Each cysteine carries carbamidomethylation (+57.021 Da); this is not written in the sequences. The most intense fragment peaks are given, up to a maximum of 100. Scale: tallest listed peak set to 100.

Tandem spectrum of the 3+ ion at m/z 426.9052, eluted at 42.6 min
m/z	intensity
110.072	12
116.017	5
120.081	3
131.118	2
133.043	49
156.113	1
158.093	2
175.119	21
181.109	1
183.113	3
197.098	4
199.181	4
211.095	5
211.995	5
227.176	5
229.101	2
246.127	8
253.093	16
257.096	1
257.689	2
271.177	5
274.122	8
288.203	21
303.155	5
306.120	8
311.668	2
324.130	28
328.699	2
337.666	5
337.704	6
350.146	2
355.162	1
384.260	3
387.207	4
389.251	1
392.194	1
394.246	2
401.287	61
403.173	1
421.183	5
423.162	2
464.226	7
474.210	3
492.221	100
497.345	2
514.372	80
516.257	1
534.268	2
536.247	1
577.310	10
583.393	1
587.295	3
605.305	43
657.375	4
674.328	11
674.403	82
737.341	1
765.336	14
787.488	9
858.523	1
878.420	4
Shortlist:
#1 HDAPALCLLLR - 99%
Modified residues: only the fixed ones | Chemical formula: C56H95N17O15S | Protein match: NF-kappa-B inhibitor-like protein 1 (NFKBIL1, Q9UBC1) | Position in protein: 76-86
Peaks accounted for: 175.119 [y1], 288.203 [y2], 401.287 [y3], 514.372 [y4], 257.689 [y4++], 674.403 [y5], 337.704 [y5++], 787.488 [y6], 394.246 [y6++], 858.523 [y7], 253.093 [b2], 324.130 [b3], 421.183 [b4], 211.095 [b4++], 492.221 [b5], 605.305 [b6], 303.155 [b6++], 765.336 [b7], 878.420 [b8], 158.093 [y1-NH3], 271.177 [y2-NH3], 384.260 [y3-NH3], 497.345 [y4-NH3], 657.375 [y5-NH3], 306.120 [b3-H2O], 403.173 [b4-H2O], 474.210 [b5-H2O], 587.295 [b6-H2O], 464.226 [a5], 577.310 [a6], 737.341 [a7], 199.181 [internal LL-CO], 227.176 [internal LL], 246.127 [internal LC-CO], 274.122 [internal LC], 355.162 [internal DAPA], 387.207 [internal LCL], 110.072 [immonium H], 133.043 [immonium C(cam)]

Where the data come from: The sample was sourced from Homo sapiens. Sample details: strain: U2OS; material: cells; method: Q Exactive HF; fraction: F5. Protease used: trypsin. Dissociation method: HCD.